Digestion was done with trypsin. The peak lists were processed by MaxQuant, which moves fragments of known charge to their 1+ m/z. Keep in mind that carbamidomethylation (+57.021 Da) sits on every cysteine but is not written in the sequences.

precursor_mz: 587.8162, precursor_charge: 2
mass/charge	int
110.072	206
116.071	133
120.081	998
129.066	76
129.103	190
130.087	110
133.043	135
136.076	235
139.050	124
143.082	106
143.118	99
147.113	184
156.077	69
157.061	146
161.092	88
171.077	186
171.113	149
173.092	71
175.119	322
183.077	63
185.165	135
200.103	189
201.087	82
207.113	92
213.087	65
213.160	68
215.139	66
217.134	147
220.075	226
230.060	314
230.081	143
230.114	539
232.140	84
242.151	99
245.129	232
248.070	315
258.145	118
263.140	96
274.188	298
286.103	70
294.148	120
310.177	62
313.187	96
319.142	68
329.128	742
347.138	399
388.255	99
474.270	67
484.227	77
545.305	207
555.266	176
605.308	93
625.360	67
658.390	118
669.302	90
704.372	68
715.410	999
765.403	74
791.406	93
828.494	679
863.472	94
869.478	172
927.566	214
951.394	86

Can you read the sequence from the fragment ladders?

For precursor m/z 587.8162 and charge 2+: neutral mass 1173.618 Da.

Reading the y ions from the C-terminus, with water plus a proton (19.018) as the start:
y1 175.119: +156.101 = R
y2 274.188: +99.069 = V
y4 474.270: +200.082 = possibly A + E
y5 545.305: +71.035 = A
y6 658.390: +113.085 = L/I
y7 715.410: +57.020 = G
y8 828.494: +113.084 = L/I
y9 927.566: +99.072 = V
Difference between MH+ and the last y ion: 247.06 = possibly C(+57.02) + S

From a start of one proton (1.007), the b ions read from the N-terminal end:
b2 248.070: +247.063 = possibly C(+57.02) + S
b3 347.138: +99.068 = V

Reading, N- to C-terminus: <gap 247.063>VLGLA<gap 200.082>VR (unresolved stretches are given as masses). Mass does not tell L from I, so L stands for either.

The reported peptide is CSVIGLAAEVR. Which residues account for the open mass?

- C[+57.0215]S: calculated 247.063, observed 247.063
- AE: calculated 200.080, observed 200.082
Calculated mass 1173.618 Da; observed 1173.618 Da.

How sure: 99%
Fragment assignments: 133.04 is a1, 143.08 is AA internal, 143.12 is IG-CO internal, 171.11 is IG internal, 173.09 is AE-CO internal, 175.12 is y1, 183.08 is AE-H2O internal, 185.17 is VI-CO internal, 201.09 is AE internal, 213.16 is VI internal, 220.08 is a2, 230.06 is b2-H2O, 242.15 is GLA internal, 248.07 is b2, 274.19 is y2, 313.19 is GLAA internal, 319.14 is a3, 329.13 is b3-H2O, 347.14 is b3, 474.27 is y4, 545.31 is y5, 658.39 is y6, 715.41 is y7, 828.49 is y8, 927.57 is y9